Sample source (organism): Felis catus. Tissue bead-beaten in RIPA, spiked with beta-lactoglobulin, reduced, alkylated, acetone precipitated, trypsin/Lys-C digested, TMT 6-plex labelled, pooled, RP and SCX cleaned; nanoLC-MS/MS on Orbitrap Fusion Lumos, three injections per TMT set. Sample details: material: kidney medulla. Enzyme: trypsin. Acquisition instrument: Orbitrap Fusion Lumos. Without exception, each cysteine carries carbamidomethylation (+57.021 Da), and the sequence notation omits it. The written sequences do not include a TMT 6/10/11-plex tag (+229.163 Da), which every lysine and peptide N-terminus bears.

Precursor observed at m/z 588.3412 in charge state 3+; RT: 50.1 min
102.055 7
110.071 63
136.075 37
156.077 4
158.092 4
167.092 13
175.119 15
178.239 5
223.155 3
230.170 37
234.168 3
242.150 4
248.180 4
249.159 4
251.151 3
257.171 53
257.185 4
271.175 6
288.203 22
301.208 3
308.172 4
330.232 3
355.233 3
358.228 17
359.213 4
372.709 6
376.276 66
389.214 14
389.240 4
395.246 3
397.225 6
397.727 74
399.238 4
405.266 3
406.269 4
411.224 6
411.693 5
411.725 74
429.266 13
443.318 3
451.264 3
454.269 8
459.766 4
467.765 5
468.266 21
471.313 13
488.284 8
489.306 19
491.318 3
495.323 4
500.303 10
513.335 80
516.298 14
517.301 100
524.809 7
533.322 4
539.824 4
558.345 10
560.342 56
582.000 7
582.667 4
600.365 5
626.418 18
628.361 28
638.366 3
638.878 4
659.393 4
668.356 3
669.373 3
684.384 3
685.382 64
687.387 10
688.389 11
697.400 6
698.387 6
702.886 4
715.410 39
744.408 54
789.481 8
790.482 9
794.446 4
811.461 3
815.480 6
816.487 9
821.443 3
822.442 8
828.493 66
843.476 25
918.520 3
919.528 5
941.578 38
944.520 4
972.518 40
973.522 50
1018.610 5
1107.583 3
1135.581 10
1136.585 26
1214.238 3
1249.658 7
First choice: AQAQGHLLQVAELR, near certain, 99%
Mods: only the fixed ones
Calculated mass: 1762.0053 Da
Intensity explained: 37%
Bonds covered: 11 of 13
Taxon: Felis catus
Observed mass: 1762.002 Da
Residues whose order the peaks leave open: Q9-V10, A11-E12
Fragment ions: [(102.06, "imm. E"), (110.07, "imm. H"), (158.09, "y(1)-NH3"), (175.12, "y(1)"), (230.17, "cleaved tag"), (271.18, "y(2)-NH3"), (288.20, "y(2)"), (301.21, "b(1)"), (308.17, "GHL internal"), (355.23, "LLQ internal"), (399.24, "y(3)-H2O"), (411.73, "b(6)²⁺"), (429.27, "b(2)"), (468.27, "b(7)²⁺"), (488.28, "y(4)"), (500.30, "b(3)"), (516.30, "b(8)-NH3²⁺"), (524.81, "b(8)²⁺"), (539.82, "y(9)²⁺"), (582.67, "parent-NH3³⁺"), (600.37, "a(4)"), (628.36, "b(4)"), (638.37, "b(10)²⁺"), (668.36, "b(5)-NH3"), (685.38, "b(5)"), (697.40, "y(6)-H2O"), (698.39, "y(6)-NH3"), (715.41, "y(6)"), (794.45, "a(6)"), (811.46, "y(7)-NH3"), (822.44, "b(6)"), (828.49, "y(7)"), (941.58, "y(8)")]
Likely co-fragmented peptide: QISEGVEYIHK (3+), giving y(1) 376.28, b(2) 471.31, y(2) 513.34, b(3) 558.35, y(3) 626.42, b(4) 687.39, b(5) 744.41, y(4) 789.48, b(6) 843.48, y(5) 918.52, b(7) 972.52, b(8) 1135.58